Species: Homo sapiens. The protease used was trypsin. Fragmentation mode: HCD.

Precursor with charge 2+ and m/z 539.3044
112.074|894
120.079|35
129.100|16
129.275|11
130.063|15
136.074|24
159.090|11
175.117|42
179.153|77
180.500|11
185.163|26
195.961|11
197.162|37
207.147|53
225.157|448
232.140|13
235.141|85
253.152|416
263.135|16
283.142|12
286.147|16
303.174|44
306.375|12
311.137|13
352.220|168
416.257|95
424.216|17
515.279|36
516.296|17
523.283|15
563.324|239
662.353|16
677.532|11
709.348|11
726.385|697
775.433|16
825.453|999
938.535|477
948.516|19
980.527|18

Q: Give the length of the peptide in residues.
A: 9 residues in total.

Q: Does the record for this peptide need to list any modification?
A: Yes, acetylation on the N-terminus.

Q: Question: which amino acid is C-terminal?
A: Arginine, R.

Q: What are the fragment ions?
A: 175.117 is y1 +R; 232.140 is y2 +G; 303.174 is y3 +A; 416.257 is y4 +L; 563.324 is y5 +F; 726.385 is y6 +Y; 825.453 is y7 +V; 938.535 is y8 +I; 253.152 is b2 +[+42.0106]-PI; 352.220 is b3 +V; 515.279 is b4 +Y; 662.353 is b5 +F; 775.433 is b6 +L; 286.147 is y3-NH3; 235.141 is b2-H2O; 112.074 is a1; 225.157 is a2; 263.135 is int(VY); 283.142 is int(YF-CO); 311.137 is int(YF); 424.216 is int(YFL); 523.283 is int(IVYF); 120.079 is imm F; 136.074 is imm Y

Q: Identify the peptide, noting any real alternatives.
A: [+42.0106]-PIVYFLAGR (90%)

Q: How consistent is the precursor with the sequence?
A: The error is -7.1 ppm relative to the theoretical m/z of 539.3082.